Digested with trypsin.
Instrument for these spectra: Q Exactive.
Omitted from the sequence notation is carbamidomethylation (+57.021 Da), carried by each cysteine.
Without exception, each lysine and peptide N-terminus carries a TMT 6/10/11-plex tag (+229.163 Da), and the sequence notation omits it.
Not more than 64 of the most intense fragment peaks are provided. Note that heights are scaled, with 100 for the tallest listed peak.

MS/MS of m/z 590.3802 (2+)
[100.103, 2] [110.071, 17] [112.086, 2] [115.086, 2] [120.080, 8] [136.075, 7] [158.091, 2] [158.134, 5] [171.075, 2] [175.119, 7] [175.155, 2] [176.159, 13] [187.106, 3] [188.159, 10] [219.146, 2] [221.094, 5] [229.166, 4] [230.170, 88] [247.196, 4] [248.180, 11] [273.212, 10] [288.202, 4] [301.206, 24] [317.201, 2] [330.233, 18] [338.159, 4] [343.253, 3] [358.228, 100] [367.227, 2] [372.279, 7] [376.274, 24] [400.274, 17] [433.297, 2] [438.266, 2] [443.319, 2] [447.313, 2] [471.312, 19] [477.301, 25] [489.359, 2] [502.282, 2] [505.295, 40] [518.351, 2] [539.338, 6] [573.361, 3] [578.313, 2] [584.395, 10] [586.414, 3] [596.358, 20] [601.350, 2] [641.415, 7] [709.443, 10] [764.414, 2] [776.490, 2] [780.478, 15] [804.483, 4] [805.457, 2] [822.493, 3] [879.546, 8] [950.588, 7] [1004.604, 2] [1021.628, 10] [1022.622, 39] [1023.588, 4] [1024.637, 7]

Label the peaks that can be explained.
136.075: immonium Y; 230.170: cleaved tag; 273.212: a1+; 301.206: b1+; 372.279: a2+; 376.274: y1+; 400.274: b2+; 443.319: a3+; 471.312: b3+; 539.338: y2+; 584.395: b4+; 596.358: y3+; 641.415: b5+; 709.443: y4+; 780.478: y5+; 804.483: b6+; 879.546: y6+

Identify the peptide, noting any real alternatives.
{"AVALGYK": 0.99}

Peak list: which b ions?
b1, b2, b3, b4, b5 and b6.

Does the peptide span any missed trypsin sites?
No site was missed.